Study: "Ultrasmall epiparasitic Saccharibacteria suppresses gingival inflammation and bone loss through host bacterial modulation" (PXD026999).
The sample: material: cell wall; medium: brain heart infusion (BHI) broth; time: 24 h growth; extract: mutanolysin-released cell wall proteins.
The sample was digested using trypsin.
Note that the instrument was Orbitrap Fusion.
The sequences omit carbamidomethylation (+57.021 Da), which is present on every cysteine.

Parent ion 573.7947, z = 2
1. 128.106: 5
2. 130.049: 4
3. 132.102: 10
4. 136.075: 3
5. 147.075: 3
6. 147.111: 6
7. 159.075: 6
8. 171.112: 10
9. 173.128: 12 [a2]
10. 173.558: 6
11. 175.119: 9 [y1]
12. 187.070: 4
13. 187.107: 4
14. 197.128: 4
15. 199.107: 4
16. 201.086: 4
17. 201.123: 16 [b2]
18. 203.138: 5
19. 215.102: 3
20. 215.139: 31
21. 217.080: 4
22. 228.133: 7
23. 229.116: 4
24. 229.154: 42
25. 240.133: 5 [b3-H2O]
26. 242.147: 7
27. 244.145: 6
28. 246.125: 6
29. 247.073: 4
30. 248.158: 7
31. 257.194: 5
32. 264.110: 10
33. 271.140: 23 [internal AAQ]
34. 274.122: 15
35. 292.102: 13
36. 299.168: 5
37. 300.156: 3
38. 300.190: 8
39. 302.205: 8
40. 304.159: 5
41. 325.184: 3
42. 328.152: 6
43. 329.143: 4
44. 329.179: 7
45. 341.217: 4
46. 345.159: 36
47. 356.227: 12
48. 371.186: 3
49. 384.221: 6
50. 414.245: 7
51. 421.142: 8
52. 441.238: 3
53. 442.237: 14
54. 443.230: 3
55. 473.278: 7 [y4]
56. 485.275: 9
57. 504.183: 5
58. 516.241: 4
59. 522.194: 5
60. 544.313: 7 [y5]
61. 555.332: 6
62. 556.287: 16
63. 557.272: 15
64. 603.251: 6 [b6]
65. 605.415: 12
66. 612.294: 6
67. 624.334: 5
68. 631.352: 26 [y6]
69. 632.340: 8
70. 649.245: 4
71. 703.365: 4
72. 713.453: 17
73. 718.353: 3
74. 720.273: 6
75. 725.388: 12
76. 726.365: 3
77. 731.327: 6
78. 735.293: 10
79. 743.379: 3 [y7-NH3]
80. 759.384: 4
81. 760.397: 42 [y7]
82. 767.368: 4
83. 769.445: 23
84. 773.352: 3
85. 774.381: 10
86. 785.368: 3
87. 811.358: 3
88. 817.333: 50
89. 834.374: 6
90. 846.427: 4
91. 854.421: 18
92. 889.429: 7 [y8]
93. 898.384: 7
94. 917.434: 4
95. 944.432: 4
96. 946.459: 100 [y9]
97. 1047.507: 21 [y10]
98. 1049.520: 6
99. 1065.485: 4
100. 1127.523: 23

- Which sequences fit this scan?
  {"VTGEESAAQVR": "99%"}

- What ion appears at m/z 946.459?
  Ion y9 is the peak at m/z 946.459: the last 9 residues (GEESAAQVR), charge 1+.